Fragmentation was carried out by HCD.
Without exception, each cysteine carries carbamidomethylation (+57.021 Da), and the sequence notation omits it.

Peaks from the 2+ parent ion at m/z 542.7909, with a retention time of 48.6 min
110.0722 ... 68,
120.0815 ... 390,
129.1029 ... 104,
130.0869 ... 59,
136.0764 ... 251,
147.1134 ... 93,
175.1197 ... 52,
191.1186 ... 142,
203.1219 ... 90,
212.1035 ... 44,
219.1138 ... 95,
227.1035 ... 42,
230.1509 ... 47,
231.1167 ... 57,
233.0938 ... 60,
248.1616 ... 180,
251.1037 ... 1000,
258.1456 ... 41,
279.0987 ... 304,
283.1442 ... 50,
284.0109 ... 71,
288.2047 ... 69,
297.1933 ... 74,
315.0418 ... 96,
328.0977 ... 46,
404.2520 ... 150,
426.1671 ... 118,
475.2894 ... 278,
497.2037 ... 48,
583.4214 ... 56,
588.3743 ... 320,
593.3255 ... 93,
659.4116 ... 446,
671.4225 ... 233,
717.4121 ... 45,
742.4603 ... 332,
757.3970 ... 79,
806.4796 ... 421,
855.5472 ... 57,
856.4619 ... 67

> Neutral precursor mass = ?
Subtract 1.00728 from the m/z and multiply the result by 2: 1083.567 Da.

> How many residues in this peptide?
10 residues.

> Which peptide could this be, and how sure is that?
DYFAIAGVTK - near certain

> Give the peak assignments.
- 251.1037: a2
- 659.4116: y7
- 806.4796: y8
- 120.0815: imm. F
- 588.3743: y6
- 279.0987: b2
- 475.2894: y5
- 136.0764: imm. Y
- 248.1616: y2
- 404.2520: y4
- 191.1186: FA-CO internal
- 426.1671: b3
- 129.1029: y1-H2O
- 219.1138: FA internal
- 147.1134: y1
- 130.0869: y1-NH3
- 497.2037: b4
- 230.1509: y2-H2O
- 258.1456: GVT internal

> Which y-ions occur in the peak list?
y1, y2, y4, y5, y6, y7 and y8.

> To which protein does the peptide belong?
E3 ubiquitin-protein ligase COP1 (COP1, Q8NHY2), residues 434 to 443.